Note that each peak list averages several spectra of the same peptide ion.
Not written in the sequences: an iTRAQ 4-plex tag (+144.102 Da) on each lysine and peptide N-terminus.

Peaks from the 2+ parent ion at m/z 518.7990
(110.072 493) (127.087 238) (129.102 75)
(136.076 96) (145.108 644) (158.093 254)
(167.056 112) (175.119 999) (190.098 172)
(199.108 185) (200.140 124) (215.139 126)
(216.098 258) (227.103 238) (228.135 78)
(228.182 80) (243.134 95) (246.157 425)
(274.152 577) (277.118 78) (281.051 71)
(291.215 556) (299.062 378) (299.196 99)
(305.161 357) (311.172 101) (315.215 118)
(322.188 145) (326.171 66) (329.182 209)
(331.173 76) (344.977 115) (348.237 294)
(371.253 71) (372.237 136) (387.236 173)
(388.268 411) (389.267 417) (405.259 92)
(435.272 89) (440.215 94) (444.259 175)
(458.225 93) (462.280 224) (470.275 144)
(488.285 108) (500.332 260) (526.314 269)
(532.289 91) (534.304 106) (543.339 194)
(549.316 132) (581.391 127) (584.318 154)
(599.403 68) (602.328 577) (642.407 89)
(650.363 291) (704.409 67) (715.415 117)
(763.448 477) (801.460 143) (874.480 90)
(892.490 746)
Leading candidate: ELTNIFR, 99%
Chemical formula: C44[13C]3H77N12[15N]O13
Species: Plasmodium falciparum
Explained peaks:
145.108,whole tag
158.093,y1-NH3
175.119,y1
246.157,a1
274.152,b1
305.161,y2-NH3
311.172,LTN-H2O internal
322.188,y2
329.182,LTN internal
387.236,b2
435.272,y3
470.275,b3-H2O
488.285,b3
532.289,y4-NH3
549.316,y4
584.318,b4-H2O
602.328,b4
650.363,y5
715.415,b5
763.448,y6

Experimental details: Organism of origin: Plasmodium falciparum. Peptide fragmentation: HCD.